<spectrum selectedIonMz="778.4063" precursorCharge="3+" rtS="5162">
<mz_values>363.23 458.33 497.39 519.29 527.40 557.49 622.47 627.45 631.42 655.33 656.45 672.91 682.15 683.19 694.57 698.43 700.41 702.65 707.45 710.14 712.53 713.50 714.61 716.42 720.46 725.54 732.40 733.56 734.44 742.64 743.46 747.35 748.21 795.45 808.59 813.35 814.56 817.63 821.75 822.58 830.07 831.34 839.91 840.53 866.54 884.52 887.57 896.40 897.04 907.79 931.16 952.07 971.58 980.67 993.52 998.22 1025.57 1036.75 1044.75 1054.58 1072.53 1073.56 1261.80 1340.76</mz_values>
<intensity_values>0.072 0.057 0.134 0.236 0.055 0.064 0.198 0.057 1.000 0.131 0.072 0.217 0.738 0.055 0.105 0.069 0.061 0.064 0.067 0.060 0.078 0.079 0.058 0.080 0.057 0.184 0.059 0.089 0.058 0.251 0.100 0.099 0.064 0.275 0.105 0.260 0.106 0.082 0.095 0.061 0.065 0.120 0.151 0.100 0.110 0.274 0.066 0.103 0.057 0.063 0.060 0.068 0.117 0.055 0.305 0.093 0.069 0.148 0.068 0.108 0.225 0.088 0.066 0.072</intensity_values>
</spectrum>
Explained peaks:
| m/z | ion |
|---|---|
| 363.23 | y3 |
| 519.29 | y5 |
| 795.45 | y7 |
| 993.52 | y9 |
| 497.39 | y9^2+ |
| 631.42 | y12^2+ |
| 725.54 | y14^2+ |
| 839.91 | y17^2+ |
| 1025.57 | y20^2+ |
| 655.33 | b6 |
| 813.35 | b8 |
| 884.52 | b9 |
| 971.58 | b10 |
| 1072.53 | b11 |
| 1340.76 | b14 |
| 1036.75 | b21^2+ |
| 622.47 | y12-H2O^2+ |
| 672.91 | y13-H2O^2+ |
| 716.42 | y14-H2O^2+ |
| 887.57 | y18-H2O^2+ |
| 952.07 | y19-H2O^2+ |
| 866.54 | b9-H2O |
| 817.63 | b17-H2O^2+ |
| 682.15 | y13^2+ or y6 |
| 896.40 | y8 or y18^2+ |
| 656.45 | b6 iso1 |
| 1073.56 | b11 iso1 |
Candidates, best first:
#1 GIIEELGTASTPGNPTLYGVTSR (99%)
Molecular formula: C101H165N27O36
Calculated mass: 2332.1911 Da
Precursor mass error: +2.6 ppm
Bonds covered: 11 of 22
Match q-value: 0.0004
Protein's organism: Mesomycoplasma hyopneumoniae

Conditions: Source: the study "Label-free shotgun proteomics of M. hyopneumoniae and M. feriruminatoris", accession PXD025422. Species listed for the study: Mesomycoplasma hyopneumoniae 232 and Mycoplasma feriruminatoris. Recorded for this sample: strain: 232; material: cells; medium: Hayflick medium without glucose with 0.5% sodium pyruvate; time: 48 h growth. Protease used: trypsin. Fragmentation was carried out by CID, with LTQ Orbitrap Velos as the instrument. Expect fragment mass errors of up to 0.5 m/z.